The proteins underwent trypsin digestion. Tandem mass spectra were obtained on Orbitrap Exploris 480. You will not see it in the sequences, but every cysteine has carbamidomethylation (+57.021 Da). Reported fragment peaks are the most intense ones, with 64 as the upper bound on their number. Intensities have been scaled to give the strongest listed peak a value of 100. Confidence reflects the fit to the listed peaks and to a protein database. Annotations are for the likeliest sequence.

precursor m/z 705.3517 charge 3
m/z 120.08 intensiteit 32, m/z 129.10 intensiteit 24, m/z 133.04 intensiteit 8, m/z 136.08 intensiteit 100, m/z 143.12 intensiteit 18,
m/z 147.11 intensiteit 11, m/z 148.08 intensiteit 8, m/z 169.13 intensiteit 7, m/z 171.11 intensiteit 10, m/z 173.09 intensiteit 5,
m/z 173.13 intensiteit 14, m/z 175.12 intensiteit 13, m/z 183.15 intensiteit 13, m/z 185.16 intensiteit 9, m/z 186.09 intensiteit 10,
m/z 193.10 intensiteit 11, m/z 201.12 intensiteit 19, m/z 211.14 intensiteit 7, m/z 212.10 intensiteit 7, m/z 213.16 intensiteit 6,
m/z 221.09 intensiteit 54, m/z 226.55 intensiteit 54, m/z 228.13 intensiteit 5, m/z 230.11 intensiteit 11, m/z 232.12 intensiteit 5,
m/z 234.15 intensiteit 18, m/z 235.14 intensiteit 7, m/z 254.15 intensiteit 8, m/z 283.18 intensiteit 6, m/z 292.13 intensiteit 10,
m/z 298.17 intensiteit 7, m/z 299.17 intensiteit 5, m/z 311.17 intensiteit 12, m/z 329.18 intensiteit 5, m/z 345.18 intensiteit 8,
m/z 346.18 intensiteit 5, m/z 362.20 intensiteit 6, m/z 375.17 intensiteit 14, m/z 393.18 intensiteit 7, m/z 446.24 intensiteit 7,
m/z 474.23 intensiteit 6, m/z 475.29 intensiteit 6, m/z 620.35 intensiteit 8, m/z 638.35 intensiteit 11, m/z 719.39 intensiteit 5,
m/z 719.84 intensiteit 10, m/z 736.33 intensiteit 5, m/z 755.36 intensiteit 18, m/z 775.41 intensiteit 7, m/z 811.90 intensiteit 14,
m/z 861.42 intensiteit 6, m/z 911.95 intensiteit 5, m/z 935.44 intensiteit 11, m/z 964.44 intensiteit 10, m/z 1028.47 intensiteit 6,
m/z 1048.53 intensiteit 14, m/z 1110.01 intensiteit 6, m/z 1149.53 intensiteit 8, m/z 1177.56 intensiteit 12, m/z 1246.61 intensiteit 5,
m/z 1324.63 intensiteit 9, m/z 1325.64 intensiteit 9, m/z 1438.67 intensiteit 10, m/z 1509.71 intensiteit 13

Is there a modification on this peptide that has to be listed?
No, there is none to report.

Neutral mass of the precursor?
2113.033 Da, the result of (m/z minus 1.00728) times 3.

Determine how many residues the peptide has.
A total of 18 residues.

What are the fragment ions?
147.11 [y1 +K], 234.15 [y2 +S], 362.20 [y3 +Q], 475.29 [y4 +L], 638.35 [y5 +Y], 775.41 [y6 +H], 935.44 [y7 +C], 1048.53 [y8 +L], 1177.56 [y9 +E], 1324.63 [y10 +F], 1438.67 [y11 +N], 719.84 [y11++], 1509.71 [y12 +A], 755.36 [y12++], 811.90 [y13++ +I], 911.95 [y15++ +TV], 221.09 [b2 +YG], 292.13 [b3 +A], 393.18 [b4 +T], 129.10 [y1-H2O], 345.18 [y3-NH3], 173.09 [y3-NH3++], 620.35 [y5-H2O], 375.17 [b4-H2O], 474.23 [b5-H2O], 193.10 [a2], 173.13 [internal-TV-CO], 185.16 [internal-VI-CO], 186.09 [internal-AN], 201.12 [internal-TV], 212.10 [internal-GAT-H2O], 213.16 [internal-VI], 230.11 [internal-GAT], 299.17 [internal-IAN], 311.17 [internal-LQS-H2O], 329.18 [internal-LQS], 446.24 [internal-IANF], 120.08 [imm F], 133.04 [imm C(cam)], 136.08 [imm Y], 1325.64 [y10 13C]

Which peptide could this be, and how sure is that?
{"YGATVIANFELCHYLQSK": "99%"}

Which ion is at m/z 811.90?
The peak at m/z 811.90 is assigned to y13++, which represents the last 13 residues (IANFELCHYLQSK), charge 2+.